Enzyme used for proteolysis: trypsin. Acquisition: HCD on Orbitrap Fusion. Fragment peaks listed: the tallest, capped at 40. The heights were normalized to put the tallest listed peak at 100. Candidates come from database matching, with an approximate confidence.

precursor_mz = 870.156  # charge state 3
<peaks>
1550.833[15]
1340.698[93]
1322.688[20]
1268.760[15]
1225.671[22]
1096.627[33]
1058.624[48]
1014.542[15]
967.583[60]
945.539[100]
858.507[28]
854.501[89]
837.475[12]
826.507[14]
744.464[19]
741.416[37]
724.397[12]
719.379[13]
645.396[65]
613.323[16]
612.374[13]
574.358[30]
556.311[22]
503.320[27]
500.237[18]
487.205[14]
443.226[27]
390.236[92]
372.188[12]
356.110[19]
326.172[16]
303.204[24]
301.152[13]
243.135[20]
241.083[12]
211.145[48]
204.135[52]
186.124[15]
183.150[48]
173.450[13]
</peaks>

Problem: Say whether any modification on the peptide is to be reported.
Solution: Nope.

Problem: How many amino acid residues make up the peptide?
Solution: A total of 24 residues.

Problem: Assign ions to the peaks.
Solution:
  204.135 y2
  303.204 y3
  390.236 y4
  503.320 y5
  574.358 y6
  645.396 y7
  744.464 y8
  858.507 y9
  945.539 y10
  1058.624 y11
  1268.760 y13
  612.374 b5
  741.416 b6
  854.501 b7
  967.583 b8
  1096.627 b9
  1225.671 b10
  1340.698 b11
  719.379 b12(2+)
  1550.833 b13
  186.124 y2-18
  724.397 b6-17
  837.475 b7-17
  1322.688 b11-18
  826.507 a7
  183.150 internal-PL-28
  211.145 internal-PL
  243.135 internal-EI
  301.152 internal-SNV
  326.172 internal-DPL
  372.188 internal-SNVA
  487.205 internal-LEED
  500.237 internal-LQEE

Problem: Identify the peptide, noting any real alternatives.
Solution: KLLQEEILEEDPLISNVAAISVGK [0.99]

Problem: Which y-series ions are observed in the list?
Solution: y2, y3, y4, y5, y6, y7, y8, y9, y10, y11 and y13.

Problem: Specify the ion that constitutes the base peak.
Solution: The peak at m/z 945.539 is y10: the last 10 residues (SNVAAISVGK), charge 1+.